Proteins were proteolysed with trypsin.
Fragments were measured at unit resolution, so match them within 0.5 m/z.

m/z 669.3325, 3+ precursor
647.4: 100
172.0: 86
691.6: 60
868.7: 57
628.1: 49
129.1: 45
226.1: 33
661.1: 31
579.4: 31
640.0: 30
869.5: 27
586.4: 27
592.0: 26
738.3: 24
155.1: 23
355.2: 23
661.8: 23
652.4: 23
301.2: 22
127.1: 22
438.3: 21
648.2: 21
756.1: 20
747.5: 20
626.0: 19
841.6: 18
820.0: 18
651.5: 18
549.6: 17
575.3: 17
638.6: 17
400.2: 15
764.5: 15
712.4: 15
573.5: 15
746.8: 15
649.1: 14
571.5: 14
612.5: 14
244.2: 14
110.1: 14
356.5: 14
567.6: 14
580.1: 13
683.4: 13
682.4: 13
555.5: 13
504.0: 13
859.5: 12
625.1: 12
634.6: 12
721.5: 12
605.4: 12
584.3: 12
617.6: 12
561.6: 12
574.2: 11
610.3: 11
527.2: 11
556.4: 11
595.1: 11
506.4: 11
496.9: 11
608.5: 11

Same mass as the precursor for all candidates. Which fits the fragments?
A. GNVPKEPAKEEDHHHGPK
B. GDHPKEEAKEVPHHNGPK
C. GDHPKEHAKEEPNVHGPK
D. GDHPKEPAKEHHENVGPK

Option A, GNVPKEPAKEEDHHHGPK.

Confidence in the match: 99%
Peak assignments: [(244.2, "y2"), (301.2, "y3"), (438.3, "y4"), (575.3, "y5"), (712.4, "y6"), (691.6, "y12++"), (756.1, "y13++"), (820.0, "y14++"), (868.7, "y15++"), (579.4, "y15+++"), (172.0, "b2"), (648.2, "b12++"), (129.1, "y1-H2O"), (226.1, "y2-H2O"), (155.1, "b2-NH3"), (110.1, "Imm-H")]